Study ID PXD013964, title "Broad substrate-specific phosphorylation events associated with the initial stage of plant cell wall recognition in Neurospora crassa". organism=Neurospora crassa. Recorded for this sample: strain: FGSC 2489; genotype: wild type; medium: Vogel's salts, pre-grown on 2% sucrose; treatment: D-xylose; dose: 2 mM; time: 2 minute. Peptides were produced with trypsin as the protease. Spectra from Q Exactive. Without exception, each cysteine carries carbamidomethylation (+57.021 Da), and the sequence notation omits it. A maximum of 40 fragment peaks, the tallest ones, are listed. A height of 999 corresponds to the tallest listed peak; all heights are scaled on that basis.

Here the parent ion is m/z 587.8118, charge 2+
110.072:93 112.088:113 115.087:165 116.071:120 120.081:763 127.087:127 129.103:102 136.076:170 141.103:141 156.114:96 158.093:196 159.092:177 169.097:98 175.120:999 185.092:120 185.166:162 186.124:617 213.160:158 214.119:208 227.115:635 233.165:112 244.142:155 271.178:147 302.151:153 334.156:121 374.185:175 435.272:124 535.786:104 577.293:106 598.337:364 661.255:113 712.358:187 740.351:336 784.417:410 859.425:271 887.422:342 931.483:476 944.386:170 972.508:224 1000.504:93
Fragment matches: y1 (175.120), Imm-F (120.081), b2-NH3 (227.115), y6 (931.483), y5 (784.417), y4 (598.337), b6 (887.422), b5 (740.351), a6 (859.425), a7 (972.508), y1-NH3 (158.093), a5 (712.358), Imm-W (159.092), b3-NH3 (374.185), Imm-Y (136.076), b2 (244.142), y2-NH3 (271.178), y3 (435.272), int. FW (334.156), Imm-R-NH3 (112.088), b4 (577.293), y7-NH3++ (535.786), b7 (1000.504)
Possible identities:
1) SRFWYFLR | 99%
Modifications: none
Formula: C59H79N15O11
Monoisotopic mass: 1173.6083 Da
Precursor error: +0.6 ppm
Protein's organism: Neurospora crassa
Precursor neutral mass: 1173.609 Da